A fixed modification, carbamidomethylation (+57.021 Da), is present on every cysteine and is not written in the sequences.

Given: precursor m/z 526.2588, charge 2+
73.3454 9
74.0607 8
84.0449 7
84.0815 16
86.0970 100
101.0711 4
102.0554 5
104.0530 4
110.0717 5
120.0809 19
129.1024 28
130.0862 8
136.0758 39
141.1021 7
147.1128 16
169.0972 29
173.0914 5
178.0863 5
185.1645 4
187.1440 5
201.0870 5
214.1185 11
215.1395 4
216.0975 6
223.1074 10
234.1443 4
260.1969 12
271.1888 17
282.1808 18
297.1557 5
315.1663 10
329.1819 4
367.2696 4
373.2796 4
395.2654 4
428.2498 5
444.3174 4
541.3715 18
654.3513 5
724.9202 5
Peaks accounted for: y1 +K (147.1128), y2 +S (234.1443), y6 (654.3513), y1-H2O (129.1024), y1-NH3 (130.0862), a2 (223.1074), immonium K-NH3 (84.0815), immonium L/I (86.0970), immonium F (120.0809), immonium Y (136.0758)
Potential peptides: {"YSFGLSYSK": "about even, 50%"}
Neutral mass: 1050.503 Da

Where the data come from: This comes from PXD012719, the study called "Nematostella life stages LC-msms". Species: Nematostella vectensis. The proteins underwent trypsin digestion. Mass spectrometer Q Exactive, fragmentation HCD.